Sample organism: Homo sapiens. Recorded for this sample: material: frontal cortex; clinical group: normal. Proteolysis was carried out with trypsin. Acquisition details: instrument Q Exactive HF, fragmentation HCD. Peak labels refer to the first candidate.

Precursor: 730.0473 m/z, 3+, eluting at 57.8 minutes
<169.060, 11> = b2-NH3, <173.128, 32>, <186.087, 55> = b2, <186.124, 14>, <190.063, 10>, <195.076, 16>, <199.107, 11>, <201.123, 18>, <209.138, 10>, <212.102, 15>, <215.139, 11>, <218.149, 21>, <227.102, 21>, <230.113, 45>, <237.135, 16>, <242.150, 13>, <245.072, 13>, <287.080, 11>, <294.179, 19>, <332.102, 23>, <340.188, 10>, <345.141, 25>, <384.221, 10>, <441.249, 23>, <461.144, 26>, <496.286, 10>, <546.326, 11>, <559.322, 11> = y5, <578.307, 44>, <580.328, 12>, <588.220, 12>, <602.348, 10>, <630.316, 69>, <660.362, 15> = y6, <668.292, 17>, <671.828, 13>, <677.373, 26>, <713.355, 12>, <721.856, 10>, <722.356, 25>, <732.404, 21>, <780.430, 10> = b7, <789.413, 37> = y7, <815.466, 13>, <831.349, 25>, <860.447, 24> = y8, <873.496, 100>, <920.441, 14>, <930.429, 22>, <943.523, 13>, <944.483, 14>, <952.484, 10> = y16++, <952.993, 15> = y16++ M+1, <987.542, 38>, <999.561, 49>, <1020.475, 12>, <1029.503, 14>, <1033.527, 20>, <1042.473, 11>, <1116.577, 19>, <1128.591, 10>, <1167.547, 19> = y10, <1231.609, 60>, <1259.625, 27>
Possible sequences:
1. ANVPNK[+57.0215]VIQC[+57.0215]FAETGQVQK | 35%
2. something unlisted | 65%
Precursor neutral mass: 2187.120 Da